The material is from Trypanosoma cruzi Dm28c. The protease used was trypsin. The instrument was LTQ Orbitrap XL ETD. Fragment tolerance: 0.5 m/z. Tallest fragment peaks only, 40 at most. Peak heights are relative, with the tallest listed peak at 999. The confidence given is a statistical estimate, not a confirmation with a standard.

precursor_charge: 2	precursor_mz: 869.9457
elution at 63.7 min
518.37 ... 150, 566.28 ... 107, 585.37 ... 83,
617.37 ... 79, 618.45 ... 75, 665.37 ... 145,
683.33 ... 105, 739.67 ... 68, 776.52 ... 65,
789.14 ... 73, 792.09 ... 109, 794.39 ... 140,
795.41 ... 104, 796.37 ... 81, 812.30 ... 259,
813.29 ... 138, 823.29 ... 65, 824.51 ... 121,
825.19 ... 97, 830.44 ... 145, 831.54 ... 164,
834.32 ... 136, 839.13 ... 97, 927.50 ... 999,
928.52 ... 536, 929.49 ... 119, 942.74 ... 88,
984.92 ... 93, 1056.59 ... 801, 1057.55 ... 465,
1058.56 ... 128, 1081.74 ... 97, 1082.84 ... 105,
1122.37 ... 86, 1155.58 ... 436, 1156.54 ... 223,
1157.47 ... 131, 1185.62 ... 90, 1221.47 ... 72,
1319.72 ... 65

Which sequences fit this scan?
GEFSYVEPNVVLMVR
Reliability: 0.99

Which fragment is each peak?
518.37 y4, 566.28 b5-18, 617.37 y5, 665.37 b6-18, 683.33 b6, 794.39 b7-18, 812.30 b7, 813.29 b7 13C, 830.44 y7, 927.50 y8, 928.52 y8 13C, 1056.59 y9, 1057.55 y9 13C, 1122.37 b10, 1155.58 y10, 1156.54 y10 13C, 1221.47 b11

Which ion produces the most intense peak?
The ion y8 accounts for m/z 927.50: the last 8 residues (PNVVLMVR), charge 1+.

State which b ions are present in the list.
b6, b7, b10 and b11.